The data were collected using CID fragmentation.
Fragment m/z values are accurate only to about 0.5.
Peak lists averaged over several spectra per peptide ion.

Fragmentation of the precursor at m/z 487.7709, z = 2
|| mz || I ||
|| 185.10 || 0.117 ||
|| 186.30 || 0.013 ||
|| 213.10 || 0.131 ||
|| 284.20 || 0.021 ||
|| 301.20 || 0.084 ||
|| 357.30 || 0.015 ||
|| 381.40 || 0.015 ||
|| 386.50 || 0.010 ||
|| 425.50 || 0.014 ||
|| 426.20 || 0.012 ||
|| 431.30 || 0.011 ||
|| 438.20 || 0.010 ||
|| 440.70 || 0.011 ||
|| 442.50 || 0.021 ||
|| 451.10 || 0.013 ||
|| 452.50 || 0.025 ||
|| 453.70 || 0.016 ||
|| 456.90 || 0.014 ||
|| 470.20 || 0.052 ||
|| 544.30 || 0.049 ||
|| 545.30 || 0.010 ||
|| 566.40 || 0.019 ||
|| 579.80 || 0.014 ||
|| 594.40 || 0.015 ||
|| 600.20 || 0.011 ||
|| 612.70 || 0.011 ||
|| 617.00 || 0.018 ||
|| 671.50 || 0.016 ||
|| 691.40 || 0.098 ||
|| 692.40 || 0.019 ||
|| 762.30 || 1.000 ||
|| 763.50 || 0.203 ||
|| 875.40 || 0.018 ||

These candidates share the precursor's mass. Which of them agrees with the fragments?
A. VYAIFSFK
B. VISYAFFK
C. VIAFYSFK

The answer is C.

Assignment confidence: very high
Assigned peaks:
mz,ion
185.10,a2
213.10,b2
284.20,b3
544.30,y4
545.30,y4 isotope
691.40,y5
692.40,y5 isotope
762.30,y6